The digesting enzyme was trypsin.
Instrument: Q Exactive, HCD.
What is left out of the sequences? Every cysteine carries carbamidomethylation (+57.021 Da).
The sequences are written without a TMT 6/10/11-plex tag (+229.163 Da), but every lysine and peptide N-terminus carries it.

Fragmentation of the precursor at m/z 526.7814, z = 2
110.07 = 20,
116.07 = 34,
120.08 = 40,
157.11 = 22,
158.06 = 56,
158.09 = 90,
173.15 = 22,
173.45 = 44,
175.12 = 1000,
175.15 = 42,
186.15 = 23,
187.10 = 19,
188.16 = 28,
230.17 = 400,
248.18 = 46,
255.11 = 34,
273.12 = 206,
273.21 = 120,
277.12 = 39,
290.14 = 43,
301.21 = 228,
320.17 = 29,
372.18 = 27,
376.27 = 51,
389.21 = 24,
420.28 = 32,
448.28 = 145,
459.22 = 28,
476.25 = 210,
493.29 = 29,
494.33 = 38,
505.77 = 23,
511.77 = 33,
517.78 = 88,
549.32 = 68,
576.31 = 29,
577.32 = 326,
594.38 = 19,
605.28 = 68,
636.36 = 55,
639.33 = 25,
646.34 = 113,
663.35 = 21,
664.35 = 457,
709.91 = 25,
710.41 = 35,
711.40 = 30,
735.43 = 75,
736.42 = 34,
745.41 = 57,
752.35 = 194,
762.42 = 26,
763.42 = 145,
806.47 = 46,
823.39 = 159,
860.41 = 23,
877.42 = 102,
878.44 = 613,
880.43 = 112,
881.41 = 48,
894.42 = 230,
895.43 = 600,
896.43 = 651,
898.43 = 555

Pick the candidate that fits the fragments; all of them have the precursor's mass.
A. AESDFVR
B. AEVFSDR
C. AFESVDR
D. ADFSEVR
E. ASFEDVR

Chosen: C (AFESVDR). For the b and y ions, the match counts are 4 for A, 6 for B, 12 for C, 4 for D and 6 for E.

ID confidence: very high, 99%
Labelled peaks:
* 175.12 = y1
* 878.44 = b6
* 664.35 = b4
* 230.17 = whole tag
* 577.32 = b3
* 301.21 = b1
* 476.25 = y4
* 273.12 = y2-NH3
* 752.35 = y6
* 448.28 = b2
* 763.42 = b5
* 273.21 = a1
* 646.34 = b4-H2O
* 158.09 = y1-NH3
* 517.78 = precursor-H2O^2+
* 605.28 = y5
* 549.32 = a3
* 745.41 = b5-H2O
* 636.36 = a4
* 290.14 = y2
* 120.08 = imm(F)
* 277.12 = internal-FE
* 420.28 = a2
* 459.22 = y4-NH3
* 372.18 = y3-NH3
* 389.21 = y3
* 157.11 = y1-H2O